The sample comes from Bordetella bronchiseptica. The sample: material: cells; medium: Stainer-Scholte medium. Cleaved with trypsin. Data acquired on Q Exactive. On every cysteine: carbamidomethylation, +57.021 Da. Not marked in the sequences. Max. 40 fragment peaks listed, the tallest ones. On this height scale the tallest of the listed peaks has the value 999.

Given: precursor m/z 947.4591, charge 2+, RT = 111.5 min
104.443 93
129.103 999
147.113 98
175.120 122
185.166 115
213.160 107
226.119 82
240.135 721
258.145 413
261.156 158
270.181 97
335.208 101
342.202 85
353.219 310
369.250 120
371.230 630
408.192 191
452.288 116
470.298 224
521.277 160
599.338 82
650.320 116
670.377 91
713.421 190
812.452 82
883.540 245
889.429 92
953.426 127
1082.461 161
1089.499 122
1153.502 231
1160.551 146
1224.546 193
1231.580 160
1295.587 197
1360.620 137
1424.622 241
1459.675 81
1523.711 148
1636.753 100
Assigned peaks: 147.113 is y1 +K | 261.156 is y2 +N | 408.192 is y3 +M[+15.9949] | 521.277 is y4 +L | 650.320 is y5 +E | 953.426 is y8 +SSE | 1082.461 is y9 +E | 1153.502 is y10 +A | 1224.546 is y11 +A | 1295.587 is y12 +A | 1424.622 is y13 +E | 258.145 is b2 +EK | 371.230 is b3 +L | 470.298 is b4 +V | 599.338 is b5 +E | 670.377 is b6 +A | 812.452 is b8 +AA | 129.103 is y1-H2O | 889.429 is y8-CH4SO | 1160.551 is y11-CH4SO | 1231.580 is y12-CH4SO | 1360.620 is y13-CH4SO | 240.135 is b2-H2O | 353.219 is b3-H2O | 452.288 is b4-H2O | 185.166 is int LV-CO | 213.160 is int LV | 342.202 is int LVE
Proposed sequence: EKLVEAAAESSEELM[+15.9949]NK
How sure: 0.99
Mods: oxidation on M15
Calculated monoisotopic mass: 1892.9037 Da
Precursor error: -0.0 ppm
Matched intensity: 81%
Cleavages seen: 13 of 16
From protein: Elongation factor G 1 (fusA1, Q7WRC7)
Protein positions: 220-236
Observed mass: 1892.904 Da